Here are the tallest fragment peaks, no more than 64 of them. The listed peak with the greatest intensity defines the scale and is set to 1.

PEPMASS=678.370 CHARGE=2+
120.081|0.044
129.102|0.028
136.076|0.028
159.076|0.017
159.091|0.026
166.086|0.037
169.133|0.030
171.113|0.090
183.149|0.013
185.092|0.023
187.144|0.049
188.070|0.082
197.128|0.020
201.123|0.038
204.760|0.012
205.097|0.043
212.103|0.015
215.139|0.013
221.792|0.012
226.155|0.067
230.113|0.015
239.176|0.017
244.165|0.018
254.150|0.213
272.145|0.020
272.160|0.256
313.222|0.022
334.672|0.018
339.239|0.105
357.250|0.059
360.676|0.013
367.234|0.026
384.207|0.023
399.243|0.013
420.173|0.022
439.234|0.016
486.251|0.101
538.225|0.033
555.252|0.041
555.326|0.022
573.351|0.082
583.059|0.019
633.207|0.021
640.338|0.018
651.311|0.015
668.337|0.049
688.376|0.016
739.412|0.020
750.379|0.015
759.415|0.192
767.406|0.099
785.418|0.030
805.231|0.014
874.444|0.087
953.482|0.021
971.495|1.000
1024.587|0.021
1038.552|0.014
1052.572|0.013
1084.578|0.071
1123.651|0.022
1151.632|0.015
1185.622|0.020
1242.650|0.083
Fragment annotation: 205.10 -> y1 +W, 573.35 -> y4 +RIV, 688.38 -> y5 +D, 759.42 -> y6 +A, 874.44 -> y7 +D, 971.50 -> y8 +P, 486.25 -> y8^2, 1084.58 -> y9 +L, 1185.62 -> y10 +T, 1242.65 -> y11 +G, 171.11 -> b2 +IG, 272.16 -> b3 +T, 1052.57 -> b10, 1151.63 -> b11 +V, 953.48 -> y8-H2O, 254.15 -> b3-H2O, 367.23 -> b4-H2O, 244.17 -> a3, 1123.65 -> a11, 159.08 -> int. GT, 187.14 -> int. TL-CO, 197.13 -> int. TL-H2O, 215.14 -> int. TL, 555.25 -> int. PDADR, 668.34 -> int. PDADRI, 159.09 -> W immonium
Ranked matches:
- IGTLPDADRIVW (confidence 99%)
PTMs: none
Molecular formula: C62H98N16O18
Theoretical neutral mass: 1354.7245 Da
Intensity explained: 70%
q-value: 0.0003
Taxon: Caenorhabditis elegans
Observed mass: 1354.725 Da

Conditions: The sample was sourced from Caenorhabditis elegans. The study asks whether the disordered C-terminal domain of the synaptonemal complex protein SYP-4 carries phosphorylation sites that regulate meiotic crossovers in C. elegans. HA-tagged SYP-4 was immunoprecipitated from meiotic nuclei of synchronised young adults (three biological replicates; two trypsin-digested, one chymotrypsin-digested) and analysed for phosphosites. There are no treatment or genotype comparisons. Experimental condition: strain: syp-4::ha(ie29); gfp::cosa-1(meIs8); genotype: HA-tagged SYP-4, GFP-tagged COSA-1; material: meiotic nuclei from germline; time: young adult (48 hours after L1); medium: peptone-enriched nematode growth medium with E. coli OP50; treatment: bait: anti-HA antibody (SYP-4::HA); extract: anti-HA immunoprecipitation, in-gel digestion. The enzyme used for digestion was chymotrypsin.